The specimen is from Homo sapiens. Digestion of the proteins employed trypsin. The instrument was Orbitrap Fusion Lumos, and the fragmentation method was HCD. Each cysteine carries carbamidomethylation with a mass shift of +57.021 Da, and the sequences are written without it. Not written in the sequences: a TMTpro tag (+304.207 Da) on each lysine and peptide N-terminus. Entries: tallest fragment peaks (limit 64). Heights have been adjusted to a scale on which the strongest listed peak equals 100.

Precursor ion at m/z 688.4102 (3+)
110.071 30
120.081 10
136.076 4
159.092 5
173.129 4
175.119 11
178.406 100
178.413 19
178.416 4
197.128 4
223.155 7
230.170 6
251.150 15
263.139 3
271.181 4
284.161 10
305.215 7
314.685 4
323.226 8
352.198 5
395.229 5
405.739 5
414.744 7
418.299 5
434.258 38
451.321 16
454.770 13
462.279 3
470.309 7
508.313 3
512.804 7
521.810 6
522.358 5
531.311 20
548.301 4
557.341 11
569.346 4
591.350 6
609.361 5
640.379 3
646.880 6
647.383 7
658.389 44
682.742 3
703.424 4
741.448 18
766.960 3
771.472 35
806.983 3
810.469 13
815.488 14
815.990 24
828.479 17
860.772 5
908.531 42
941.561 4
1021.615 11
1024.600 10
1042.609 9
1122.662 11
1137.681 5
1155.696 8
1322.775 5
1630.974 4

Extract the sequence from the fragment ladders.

With a charge of 3+, the precursor at m/z 688.4102 amounts to 2062.209 Da as a neutral molecule.

y series (read from the C-terminus; start 19.018, water plus a proton):
y1 175.119: +156.101 = R
y ion 470.309: +295.190 = an open gap
y ion 557.341: +87.032 = S
y ion 658.389: +101.048 = T
y ion 771.472: +113.083 = L/I
y ion 908.531: +137.059 = H
y ion 1021.615: +113.084 = L/I
y ion 1122.662: +101.047 = T
y ion 1322.775: +200.113 = maybe L/I + S, or T + V; order not shown
Between the last y ion and the whole peptide (MH+): 740.44 = an open gap

b ions in order from the N-terminus, measured from a proton (1.007):
b1 434.258: +433.251 = E with the terminal +304.21
b2 531.311: +97.053 = P
b4 741.448: +210.137 = maybe L/I + P; order not shown
b5 828.479: +87.031 = S
b6 941.561: +113.082 = L/I
b7 1042.609: +101.048 = T
b8 1155.696: +113.087 = L/I

What the steps support is EP(210.137 Da)SLTLHLTS(295.190 Da)R; they leave the rest open. Each L may be isoleucine.

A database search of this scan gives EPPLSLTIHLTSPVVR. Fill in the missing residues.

210.137 = PL (calculated 210.137)
295.190 = PVV (calculated 295.190)
Calculated mass 2062.211 Da; observed 2062.209 Da.

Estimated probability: 0.99
What each peak is:
110.071 H immonium
175.119 y(1)
197.128 internal-PV
223.155 internal-IH-CO
251.150 internal-IH
284.161 internal-SPV
305.215 tag ion
352.198 internal-TIH
395.229 internal-PPLS
434.258 b(1)
454.770 y(8)(2+)
470.309 y(4)
508.313 internal-PPLSL
531.311 b(2)
557.341 y(5)
609.361 internal-PPLSLT
640.379 y(6)-H2O
646.880 b(9)(2+)
647.383 b(9)(2+) isotope
658.389 y(6)
682.742 precursor-NH3(3+)
703.424 b(10)(2+)
741.448 b(4)
766.960 y(14)(2+)
771.472 y(7)
810.469 b(5)-H2O
815.488 y(15)(2+)
815.990 y(15)(2+) isotope
828.479 b(5)
908.531 y(8)
941.561 b(6)
1021.615 y(9)
1024.600 b(7)-H2O
1042.609 b(7)
1122.662 y(10)
1137.681 b(8)-H2O
1155.696 b(8)
1322.775 y(12)